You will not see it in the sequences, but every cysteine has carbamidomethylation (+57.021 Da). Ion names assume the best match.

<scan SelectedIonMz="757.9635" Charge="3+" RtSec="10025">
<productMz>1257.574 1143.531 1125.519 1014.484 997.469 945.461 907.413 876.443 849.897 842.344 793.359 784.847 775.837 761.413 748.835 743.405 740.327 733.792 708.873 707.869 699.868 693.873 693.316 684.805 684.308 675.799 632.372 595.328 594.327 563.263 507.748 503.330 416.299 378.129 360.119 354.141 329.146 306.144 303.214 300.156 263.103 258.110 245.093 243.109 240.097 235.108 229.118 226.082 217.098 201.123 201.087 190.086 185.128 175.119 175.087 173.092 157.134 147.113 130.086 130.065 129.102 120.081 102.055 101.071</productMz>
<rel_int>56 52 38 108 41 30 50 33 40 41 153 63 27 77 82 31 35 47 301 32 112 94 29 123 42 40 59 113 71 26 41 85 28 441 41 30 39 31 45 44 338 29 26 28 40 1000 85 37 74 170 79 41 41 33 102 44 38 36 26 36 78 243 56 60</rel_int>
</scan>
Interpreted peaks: immonium Q (101.071), immonium E (102.055), immonium F (120.081), y1-H2O (129.102), y1-NH3 (130.086), y1 (147.113), int(IA-CO) (157.134), int(AE-CO) (173.092), int(IA) (185.128), int(AE) (201.087), int(SL) (201.123), int(DI) (229.118), a2 (235.108), int(EQ-H2O) (240.097), int(QN) (243.109), b2-H2O (245.093), int(EQ) (258.110), b2 (263.103), int(DIA) (300.156), y2 (303.214), int(AEQ) (329.146), b3-H2O (360.119), b3 (378.129), y3 (416.299), y4 (503.330), y5 (632.372), y6-H2O (743.405), y6 (761.413), y14-H3PO4++ (842.344), y7 (876.443), y8-H3PO4 (945.461)
Likeliest peptide: DFDIAEQNES[+79.9663]S[+79.9663]DEESLRK
Estimated confidence: secure, 99%
PTMs: phosphorylation on S10 and phosphorylation on S11
Monoisotopic mass: 2270.8617 Da
Share of listed intensity explained: 61%

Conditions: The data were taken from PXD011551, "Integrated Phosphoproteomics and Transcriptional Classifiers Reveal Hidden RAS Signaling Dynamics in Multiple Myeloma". Sample species: Homo sapiens. Recorded for this sample: health: multiple myeloma; strain: AMO-1; extract: phosphopeptide enrichment (Fe3+-IMAC). The protease used was trypsin. Acquired on Q Exactive Plus with HCD.